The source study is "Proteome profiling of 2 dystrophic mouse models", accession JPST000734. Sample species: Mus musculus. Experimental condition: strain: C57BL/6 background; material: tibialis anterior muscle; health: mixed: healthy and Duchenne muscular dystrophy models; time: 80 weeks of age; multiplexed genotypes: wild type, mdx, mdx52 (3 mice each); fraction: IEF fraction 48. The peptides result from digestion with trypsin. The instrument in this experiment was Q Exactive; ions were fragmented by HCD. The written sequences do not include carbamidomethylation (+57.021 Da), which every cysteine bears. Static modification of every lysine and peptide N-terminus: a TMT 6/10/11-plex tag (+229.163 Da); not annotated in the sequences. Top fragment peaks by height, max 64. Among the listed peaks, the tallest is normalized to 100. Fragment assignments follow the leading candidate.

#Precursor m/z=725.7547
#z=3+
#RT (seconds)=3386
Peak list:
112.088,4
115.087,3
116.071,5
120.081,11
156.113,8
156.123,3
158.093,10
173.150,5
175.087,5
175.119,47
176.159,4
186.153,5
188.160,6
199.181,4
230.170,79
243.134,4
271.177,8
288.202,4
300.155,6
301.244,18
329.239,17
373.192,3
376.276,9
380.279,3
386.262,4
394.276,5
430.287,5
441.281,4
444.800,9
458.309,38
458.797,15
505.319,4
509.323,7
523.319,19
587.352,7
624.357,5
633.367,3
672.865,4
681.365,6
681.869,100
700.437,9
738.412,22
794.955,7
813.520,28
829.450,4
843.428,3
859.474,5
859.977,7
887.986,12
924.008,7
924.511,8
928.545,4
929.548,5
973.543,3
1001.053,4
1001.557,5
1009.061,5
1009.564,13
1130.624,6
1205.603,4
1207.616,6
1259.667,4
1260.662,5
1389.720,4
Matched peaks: 112.088: R-NH3 immonium; 158.093: y1-NH3; 175.119: y1; 230.170: cleaved tag; 243.134: internal-IE; 271.177: y2-NH3; 288.202: y2; 300.155: internal-IEG; 301.244: a1; 329.239: b1; 394.276: b3++; 430.287: b2; 441.281: y4-NH3; 458.309: y4; 458.797: b4++; 523.319: b5++; 587.352: y5; 624.357: b6++; 672.865: b7-H2O++; 681.869: b7++; 700.437: y6; 738.412: b8++; 794.955: b9++; 813.520: y7; 859.474: b10++; 859.977: b10++ M+1; 887.986: b11++; 924.008: y13++; 924.511: y13++ M+1; 928.545: y8; 929.548: y8 M+1; 1130.624: y9; 1259.667: y10; 1260.662: y10 M+1
Likeliest peptide: VTKEEW[+15.9949]DIIEGLIR (0.90)
Modified residues: oxidation on W6 | Theoretical neutral mass: 2174.2353 Da | Matched intensity: 77% | Backbone bonds with an ion: 13 of 13 | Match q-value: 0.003